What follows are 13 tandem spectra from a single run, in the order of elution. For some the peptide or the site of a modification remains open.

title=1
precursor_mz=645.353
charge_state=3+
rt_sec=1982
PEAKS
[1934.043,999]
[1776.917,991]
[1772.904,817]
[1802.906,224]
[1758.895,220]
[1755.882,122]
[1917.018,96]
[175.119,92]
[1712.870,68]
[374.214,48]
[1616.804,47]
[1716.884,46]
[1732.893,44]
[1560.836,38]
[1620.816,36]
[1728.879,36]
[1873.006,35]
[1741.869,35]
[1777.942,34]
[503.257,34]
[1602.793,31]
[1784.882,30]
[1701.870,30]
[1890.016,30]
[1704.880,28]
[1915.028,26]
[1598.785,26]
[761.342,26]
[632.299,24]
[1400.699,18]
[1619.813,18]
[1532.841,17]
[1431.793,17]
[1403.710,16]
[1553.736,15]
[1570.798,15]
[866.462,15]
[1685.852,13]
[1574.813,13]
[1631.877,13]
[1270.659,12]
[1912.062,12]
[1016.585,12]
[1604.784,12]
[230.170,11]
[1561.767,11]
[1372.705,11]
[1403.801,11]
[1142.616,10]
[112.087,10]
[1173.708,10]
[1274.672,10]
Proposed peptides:
- [TMTpro]-K[TMTpro]LTAEEEEAQR, carrying a sodium ion in place of a proton (+21.982 Da) at an undetermined site - low, 40%
Precursor neutral mass: 1933.037 Da
Peak identities: immonium R-NH3 (112.087), y1 (175.119), y3 (374.214), y4 (503.257), y5 (632.299), y6 (761.342), b5 (1173.708), a7 (1403.801), b7 (1431.793), a8 (1532.841), b8 (1560.836), b9 (1631.877), p (1934.043)

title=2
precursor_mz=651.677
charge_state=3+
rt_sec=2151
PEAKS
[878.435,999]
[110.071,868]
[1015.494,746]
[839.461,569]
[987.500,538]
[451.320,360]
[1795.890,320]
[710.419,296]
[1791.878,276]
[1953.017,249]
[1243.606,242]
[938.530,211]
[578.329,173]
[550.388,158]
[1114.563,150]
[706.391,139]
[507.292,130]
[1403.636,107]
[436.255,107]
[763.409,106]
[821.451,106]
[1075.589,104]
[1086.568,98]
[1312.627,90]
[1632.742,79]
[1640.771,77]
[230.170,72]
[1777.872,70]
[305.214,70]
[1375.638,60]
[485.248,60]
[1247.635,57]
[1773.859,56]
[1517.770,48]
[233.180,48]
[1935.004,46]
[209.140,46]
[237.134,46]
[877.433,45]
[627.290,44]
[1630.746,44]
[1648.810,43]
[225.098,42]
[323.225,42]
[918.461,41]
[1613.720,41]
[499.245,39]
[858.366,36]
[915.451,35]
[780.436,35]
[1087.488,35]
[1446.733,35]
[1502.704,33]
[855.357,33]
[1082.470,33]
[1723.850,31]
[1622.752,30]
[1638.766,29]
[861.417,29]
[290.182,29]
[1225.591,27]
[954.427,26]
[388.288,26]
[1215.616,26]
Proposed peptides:
- [TMTpro]-MAAQGDHVEC[Carbamidomethyl]VK[TMTpro] - very high, 99%
Precursor neutral mass: 1952.009 Da
Peak identities: immonium H (110.071), int(HV-CO) (209.140), int(HV) (237.134), whole tag (305.214), b1 (436.255), y1 (451.320), b7-H2O++ (499.245), b2 (507.292), y2 (550.388), b3 (578.329), b4 (706.391), y3 (710.419), b5 (763.409), y4-H2O (821.451), y4 (839.461), b6-NH3 (861.417), b6 (878.435), y5 (938.530), a7 (987.500), b7 (1015.494), y6 (1075.589), a8 (1086.568), b8 (1114.563), a9 (1215.616), b9-H2O (1225.591), b9 (1243.606), y8 (1247.635), a10 (1375.638), b10 (1403.636), y10 (1446.733), b11 (1502.704), y11 (1517.770), p (1953.017)

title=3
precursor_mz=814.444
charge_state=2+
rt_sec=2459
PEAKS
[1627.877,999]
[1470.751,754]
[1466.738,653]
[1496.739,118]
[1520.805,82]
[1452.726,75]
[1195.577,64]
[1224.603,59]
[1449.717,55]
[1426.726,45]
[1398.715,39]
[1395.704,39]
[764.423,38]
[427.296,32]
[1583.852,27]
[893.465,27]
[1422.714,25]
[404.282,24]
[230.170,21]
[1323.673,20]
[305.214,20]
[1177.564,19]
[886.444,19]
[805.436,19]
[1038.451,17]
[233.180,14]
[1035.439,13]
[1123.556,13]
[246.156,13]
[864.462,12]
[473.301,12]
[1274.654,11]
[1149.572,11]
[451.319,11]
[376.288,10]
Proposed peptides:
- [TMTpro]-VTTEEYQK[TMTpro] + a sodium ion in place of a proton (+21.982 Da) (site open) - low, 40%
Precursor neutral mass: 1626.873 Da
Peak identities: whole tag (305.214), a1 (376.288), b1 (404.282), y1 (451.319), p-H2O++ (805.436), b5 (886.444), y4 (893.465), y6 (1123.556), a7 (1149.572), b7 (1177.564), y7 (1224.603), p (1627.877)

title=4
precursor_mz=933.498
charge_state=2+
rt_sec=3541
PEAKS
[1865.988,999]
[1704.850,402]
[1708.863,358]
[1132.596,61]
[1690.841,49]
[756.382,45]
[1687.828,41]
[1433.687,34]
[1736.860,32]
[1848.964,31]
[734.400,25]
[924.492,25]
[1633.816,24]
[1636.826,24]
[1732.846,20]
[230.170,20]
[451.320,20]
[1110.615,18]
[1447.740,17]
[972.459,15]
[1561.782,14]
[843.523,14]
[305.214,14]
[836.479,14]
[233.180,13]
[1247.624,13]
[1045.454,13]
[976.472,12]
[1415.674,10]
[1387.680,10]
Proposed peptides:
- [TMTpro]-NSLDC[Carbamidomethyl]EIVSAK[TMTpro] with a sodium ion in place of a proton (+21.982 Da) (unlocalised) - low, 40%
Precursor neutral mass: 1864.981 Da
Peak identities: whole tag (305.214), y1 (451.320), b4 (734.400), p-H2O++ (924.492), b6 (1045.454), y7 (1132.596), y8 (1247.624), a10 (1387.680), b10 (1415.674), y10 (1447.740), p (1865.988)

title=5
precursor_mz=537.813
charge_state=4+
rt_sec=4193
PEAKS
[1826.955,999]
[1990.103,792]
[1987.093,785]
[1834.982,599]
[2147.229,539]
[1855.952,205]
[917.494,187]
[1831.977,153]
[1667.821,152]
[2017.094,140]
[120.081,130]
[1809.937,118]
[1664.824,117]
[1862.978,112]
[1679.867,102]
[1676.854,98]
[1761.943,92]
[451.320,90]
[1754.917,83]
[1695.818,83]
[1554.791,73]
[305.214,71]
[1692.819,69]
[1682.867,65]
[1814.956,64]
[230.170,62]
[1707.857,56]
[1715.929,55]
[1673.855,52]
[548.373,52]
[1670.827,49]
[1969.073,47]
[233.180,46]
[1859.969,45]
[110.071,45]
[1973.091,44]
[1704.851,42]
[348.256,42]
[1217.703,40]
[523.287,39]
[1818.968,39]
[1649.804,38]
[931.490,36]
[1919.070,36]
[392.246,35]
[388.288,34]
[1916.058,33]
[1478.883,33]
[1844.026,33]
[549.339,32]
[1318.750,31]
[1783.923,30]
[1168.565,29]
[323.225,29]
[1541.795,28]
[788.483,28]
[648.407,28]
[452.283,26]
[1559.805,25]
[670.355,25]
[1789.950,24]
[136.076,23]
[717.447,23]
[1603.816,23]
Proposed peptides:
- [TMTpro]-SMFTFVEK[TMTpro]PK[TMTpro] + a sodium ion in place of a proton (+21.982 Da) (site open) - low, 40%
Precursor neutral mass: 2147.223 Da
Peak identities: immonium F (120.081), whole tag (305.214), b1 (392.246), y1 (451.320), b2 (523.287), y2 (548.373), b3 (670.355), b7 (1168.565), y7 (1478.883)

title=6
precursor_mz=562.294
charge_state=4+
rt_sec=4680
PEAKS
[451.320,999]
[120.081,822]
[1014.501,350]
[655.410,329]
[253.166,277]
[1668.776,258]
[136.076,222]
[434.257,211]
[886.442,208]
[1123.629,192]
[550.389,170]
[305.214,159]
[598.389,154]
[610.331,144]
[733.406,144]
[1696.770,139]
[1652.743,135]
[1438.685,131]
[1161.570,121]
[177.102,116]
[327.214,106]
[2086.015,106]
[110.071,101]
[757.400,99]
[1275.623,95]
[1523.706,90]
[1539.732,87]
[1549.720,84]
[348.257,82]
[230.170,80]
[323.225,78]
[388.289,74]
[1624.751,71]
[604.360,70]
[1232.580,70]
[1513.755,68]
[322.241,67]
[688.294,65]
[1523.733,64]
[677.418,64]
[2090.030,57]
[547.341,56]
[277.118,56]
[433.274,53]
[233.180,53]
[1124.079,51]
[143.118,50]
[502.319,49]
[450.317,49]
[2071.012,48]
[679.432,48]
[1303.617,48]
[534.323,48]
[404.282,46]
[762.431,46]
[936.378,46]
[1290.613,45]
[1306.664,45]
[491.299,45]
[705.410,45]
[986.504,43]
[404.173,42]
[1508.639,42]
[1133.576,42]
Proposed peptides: unidentified
Precursor neutral mass: 2245.147 Da

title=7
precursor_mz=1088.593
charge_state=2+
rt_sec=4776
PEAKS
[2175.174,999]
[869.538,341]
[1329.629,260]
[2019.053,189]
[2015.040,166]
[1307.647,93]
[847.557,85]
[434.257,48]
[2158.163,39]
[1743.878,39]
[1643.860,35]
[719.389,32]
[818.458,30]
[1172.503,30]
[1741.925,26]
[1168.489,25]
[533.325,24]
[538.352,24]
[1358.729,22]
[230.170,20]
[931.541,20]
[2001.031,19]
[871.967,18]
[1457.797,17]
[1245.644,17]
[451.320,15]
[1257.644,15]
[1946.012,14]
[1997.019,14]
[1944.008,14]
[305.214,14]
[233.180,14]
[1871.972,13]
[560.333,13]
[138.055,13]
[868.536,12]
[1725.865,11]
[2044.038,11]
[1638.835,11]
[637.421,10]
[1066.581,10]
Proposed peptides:
- [TMTpro]-EVGEVLC[Carbamidomethyl]TDPLVSK[TMTpro], carrying a sodium ion in place of a proton (+21.982 Da) at an undetermined site - high, 90%
From protein: Succinate-semialdehyde dehydrogenase, mitochondrial (Aldh5a1, P51650) | Precursor neutral mass: 2175.171 Da
Peak identities: whole tag (305.214), b1 (434.257), y1 (451.320), b2 (533.325), y2 (538.352), y3 (637.421), b4 (719.389), b5 (818.458), y5 (847.557), y13++ (871.967), b6 (931.541), y8 (1245.644), b9 (1329.629), y9 (1358.729), y10 (1457.797), b12 (1638.835), y12 (1643.860), b13 (1725.865)

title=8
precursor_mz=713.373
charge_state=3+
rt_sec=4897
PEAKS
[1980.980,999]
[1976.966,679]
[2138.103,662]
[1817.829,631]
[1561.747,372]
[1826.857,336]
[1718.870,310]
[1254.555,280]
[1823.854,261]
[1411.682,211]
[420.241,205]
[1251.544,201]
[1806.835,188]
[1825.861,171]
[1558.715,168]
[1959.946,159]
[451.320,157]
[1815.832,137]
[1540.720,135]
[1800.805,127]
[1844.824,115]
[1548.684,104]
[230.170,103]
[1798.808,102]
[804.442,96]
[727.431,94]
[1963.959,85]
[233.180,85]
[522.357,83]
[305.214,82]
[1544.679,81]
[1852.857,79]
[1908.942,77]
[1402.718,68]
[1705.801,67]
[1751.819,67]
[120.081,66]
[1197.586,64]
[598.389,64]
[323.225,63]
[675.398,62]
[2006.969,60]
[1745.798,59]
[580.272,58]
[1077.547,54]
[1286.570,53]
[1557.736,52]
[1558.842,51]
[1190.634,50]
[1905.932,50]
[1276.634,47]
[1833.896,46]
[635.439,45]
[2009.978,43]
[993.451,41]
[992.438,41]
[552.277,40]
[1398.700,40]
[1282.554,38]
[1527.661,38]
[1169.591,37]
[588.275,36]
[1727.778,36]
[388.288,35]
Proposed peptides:
- [TMTpro]-DC[Carbamidomethyl]PTGILNVDEFK[TMTpro] with a sodium ion in place of a proton (+21.982 Da) (unlocalised) - high, 90%
Precursor neutral mass: 2137.097 Da
Peak identities: immonium F (120.081), whole tag (305.214), b1 (420.241), y1 (451.320), a2 (552.277), b2 (580.272), y2 (598.389), y3 (727.431), y6 (1077.547), y7 (1190.634), b10 (1411.682), b11 (1540.720), y11 (1558.842), y12 (1718.870), p (2138.103)

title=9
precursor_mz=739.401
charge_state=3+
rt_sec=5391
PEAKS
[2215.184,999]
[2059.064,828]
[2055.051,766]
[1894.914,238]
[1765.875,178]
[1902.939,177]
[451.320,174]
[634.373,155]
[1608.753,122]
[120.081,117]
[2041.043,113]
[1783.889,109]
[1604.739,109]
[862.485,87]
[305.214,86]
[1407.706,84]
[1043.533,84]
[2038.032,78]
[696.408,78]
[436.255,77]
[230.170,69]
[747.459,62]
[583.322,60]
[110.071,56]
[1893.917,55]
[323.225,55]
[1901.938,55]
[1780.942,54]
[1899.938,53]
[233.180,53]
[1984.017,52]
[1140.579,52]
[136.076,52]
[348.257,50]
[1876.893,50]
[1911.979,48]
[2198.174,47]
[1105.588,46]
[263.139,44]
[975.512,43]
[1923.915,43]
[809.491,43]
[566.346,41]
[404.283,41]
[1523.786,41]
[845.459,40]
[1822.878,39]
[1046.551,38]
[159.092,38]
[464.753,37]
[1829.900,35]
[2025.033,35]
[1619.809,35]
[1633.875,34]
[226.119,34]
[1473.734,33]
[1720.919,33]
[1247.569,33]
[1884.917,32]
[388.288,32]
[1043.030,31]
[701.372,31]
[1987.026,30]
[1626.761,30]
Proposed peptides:
- [TMTpro]-MFLITNSPSSFVDK[TMTpro] with a sodium ion in place of a proton (+21.982 Da) (unlocalised) - low, 40%
Precursor neutral mass: 2215.181 Da
Peak identities: immonium F (120.081), whole tag (305.214), b1 (436.255), y1 (451.320), b2 (583.322), b3 (696.408), b4 (809.491), y7 (1105.588), y10 (1407.706), y12 (1633.875), b13 (1765.875), y13 (1780.942)

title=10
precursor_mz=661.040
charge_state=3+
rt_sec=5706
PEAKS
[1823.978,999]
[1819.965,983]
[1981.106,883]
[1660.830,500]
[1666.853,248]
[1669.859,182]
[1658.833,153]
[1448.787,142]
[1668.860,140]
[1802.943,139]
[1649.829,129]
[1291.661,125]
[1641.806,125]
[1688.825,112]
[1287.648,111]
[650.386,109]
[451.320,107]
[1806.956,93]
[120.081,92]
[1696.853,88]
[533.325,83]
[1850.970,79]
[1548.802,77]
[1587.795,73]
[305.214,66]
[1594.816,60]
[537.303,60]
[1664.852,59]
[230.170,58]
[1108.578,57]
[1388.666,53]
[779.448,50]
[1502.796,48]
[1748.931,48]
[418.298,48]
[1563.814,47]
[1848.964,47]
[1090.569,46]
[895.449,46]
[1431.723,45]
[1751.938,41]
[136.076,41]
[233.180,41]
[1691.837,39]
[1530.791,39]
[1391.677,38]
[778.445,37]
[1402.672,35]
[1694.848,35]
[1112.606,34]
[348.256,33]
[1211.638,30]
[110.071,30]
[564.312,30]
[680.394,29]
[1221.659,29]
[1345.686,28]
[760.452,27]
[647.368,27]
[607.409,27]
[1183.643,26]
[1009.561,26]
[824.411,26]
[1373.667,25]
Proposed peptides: no confident match
Precursor neutral mass: 1980.098 Da

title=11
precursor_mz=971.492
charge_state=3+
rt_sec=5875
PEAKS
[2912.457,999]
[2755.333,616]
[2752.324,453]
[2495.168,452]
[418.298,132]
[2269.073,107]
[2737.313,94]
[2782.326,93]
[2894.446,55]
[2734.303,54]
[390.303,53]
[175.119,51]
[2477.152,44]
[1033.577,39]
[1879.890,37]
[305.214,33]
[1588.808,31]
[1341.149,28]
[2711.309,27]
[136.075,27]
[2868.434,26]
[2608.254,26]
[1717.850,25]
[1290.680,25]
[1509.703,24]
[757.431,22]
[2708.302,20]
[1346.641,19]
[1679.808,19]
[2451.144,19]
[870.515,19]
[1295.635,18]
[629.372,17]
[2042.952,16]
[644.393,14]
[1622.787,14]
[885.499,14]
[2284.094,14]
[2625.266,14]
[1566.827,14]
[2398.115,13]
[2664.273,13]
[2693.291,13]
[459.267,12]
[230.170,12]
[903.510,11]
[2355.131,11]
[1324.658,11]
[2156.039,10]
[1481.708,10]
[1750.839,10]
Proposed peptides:
- [TMTpro]-LPEGTTYEEYLGAEYLQAVGNIR with a sodium ion in place of a proton (+21.982 Da); the site is not settled - high, 90%
Precursor neutral mass: 2911.454 Da
Peak identities: immonium Y (136.075), y1 (175.119), whole tag (305.214), a1 (390.303), b1 (418.298), y4 (459.267), y6 (629.372), b3 (644.393), y7 (757.431), y8 (870.515), b6-H2O (885.499), b6 (903.510), y9 (1033.577), y12 (1290.680), b9 (1346.641), a10 (1481.708), b10 (1509.703), y14 (1566.827), b11 (1622.787), b12 (1679.808), y15 (1717.850), b13 (1750.839), b14 (1879.890), b15 (2042.952), b16 (2156.039), y20 (2269.073), b17 (2284.094), b18 (2355.131), y21 (2398.115), y22-H2O (2477.152), y22 (2495.168), b21-NH3 (2608.254), b21 (2625.266), p (2912.457)

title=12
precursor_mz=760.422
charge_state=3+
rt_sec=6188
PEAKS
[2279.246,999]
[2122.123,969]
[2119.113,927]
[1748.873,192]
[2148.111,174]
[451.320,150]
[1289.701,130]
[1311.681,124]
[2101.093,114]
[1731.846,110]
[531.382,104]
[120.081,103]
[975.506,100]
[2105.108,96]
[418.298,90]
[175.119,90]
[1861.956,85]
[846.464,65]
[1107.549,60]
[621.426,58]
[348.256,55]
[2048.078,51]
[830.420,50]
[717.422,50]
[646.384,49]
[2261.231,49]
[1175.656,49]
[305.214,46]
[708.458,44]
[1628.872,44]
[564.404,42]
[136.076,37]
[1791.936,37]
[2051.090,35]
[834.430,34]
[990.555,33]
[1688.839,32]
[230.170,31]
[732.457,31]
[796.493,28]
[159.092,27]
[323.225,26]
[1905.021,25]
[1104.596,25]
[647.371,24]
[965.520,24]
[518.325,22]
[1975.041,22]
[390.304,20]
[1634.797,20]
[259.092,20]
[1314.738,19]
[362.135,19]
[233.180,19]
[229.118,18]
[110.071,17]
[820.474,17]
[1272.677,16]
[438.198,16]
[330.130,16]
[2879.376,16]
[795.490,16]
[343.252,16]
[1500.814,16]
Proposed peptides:
- [TMTpro]-LLPPQDNPLWQYLLSR, carrying a sodium ion in place of a proton (+21.982 Da) at an undetermined site - high, 90%
Precursor neutral mass: 2278.244 Da
Peak identities: immonium Y (136.076), immonium W (159.092), y1 (175.119), whole tag (305.214), a1 (390.304), b1 (418.298), b2 (531.382), y7 (965.520), b6 (990.555), b7 (1104.596), y9 (1175.656), y10-NH3 (1272.677), y10 (1289.701), b9 (1314.738), b10 (1500.814), b11 (1628.872), y13-NH3 (1634.797), y14-NH3 (1731.846), y14 (1748.873), b12 (1791.936), y15 (1861.956), b13 (1905.021), p (2279.246)

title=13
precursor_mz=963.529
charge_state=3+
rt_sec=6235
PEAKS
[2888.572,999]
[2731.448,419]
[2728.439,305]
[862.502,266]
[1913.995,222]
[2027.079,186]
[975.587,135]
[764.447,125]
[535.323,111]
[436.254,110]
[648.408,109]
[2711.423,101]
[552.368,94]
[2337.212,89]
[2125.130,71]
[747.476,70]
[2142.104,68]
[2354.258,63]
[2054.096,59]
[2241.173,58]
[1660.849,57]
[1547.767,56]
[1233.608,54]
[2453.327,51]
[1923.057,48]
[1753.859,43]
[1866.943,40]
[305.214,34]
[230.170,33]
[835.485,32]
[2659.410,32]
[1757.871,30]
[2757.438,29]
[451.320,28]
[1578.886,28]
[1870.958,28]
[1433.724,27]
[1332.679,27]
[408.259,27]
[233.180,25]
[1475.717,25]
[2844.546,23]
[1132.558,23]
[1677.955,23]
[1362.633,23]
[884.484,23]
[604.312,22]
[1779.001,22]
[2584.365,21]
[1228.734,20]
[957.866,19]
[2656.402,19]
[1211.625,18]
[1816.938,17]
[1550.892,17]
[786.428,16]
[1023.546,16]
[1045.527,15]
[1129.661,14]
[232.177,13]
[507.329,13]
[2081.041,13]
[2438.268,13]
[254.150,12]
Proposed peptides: no peptide assigned
Precursor neutral mass: 2887.565 Da

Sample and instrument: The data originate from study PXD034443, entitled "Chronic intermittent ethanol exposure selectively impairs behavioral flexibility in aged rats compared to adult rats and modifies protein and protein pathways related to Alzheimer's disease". The analysed material came from Rattus norvegicus. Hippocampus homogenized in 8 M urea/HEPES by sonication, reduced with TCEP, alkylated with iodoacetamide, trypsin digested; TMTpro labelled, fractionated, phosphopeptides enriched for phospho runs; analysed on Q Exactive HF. Experimental condition: material: hippocampus; time: aged (70 weeks old at start); tmt mix: ethanol gavage and water gavage rats; fraction: 22. The proteins had been digested by trypsin. Run on Q Exactive HF.